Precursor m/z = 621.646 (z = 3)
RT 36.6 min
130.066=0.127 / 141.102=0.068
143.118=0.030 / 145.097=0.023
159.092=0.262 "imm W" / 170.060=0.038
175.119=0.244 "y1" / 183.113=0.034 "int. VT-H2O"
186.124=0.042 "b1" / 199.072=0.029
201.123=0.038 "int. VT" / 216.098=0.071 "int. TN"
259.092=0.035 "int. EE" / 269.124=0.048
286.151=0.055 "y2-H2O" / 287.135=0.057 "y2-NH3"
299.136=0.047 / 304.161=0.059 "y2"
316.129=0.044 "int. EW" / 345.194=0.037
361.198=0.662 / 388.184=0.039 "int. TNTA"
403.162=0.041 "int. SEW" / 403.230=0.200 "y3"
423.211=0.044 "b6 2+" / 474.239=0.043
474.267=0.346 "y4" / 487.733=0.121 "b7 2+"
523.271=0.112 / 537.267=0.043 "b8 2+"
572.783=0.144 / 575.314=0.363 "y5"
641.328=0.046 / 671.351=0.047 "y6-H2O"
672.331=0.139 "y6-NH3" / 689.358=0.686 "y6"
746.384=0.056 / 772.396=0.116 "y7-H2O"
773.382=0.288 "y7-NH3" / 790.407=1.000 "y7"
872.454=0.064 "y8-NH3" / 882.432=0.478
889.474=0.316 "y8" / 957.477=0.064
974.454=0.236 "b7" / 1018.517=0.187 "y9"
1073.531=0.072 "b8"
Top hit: (cam)-KKSEWEEVTNTAVER
Certainty: very likely
PTMs: carbamidomethylation on the N-terminus | Formula: C79H127N23O29 | Matched intensity: 72% | Bonds covered: 10 of 14 | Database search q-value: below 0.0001 | Protein: Titin (Ttn, A2ASS6) | Residues: 17331-17345 | Order taken from the database: K2-E6

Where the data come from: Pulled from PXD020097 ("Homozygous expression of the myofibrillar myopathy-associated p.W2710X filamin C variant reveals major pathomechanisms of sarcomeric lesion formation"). Organism: Mus musculus. Conditions of this sample: material: soleus muscle fiber sarcoplasm, laser-microdissected; extract: tryptic digest. Proteins were subjected to digestion with trypsin. Recorded on Q Exactive.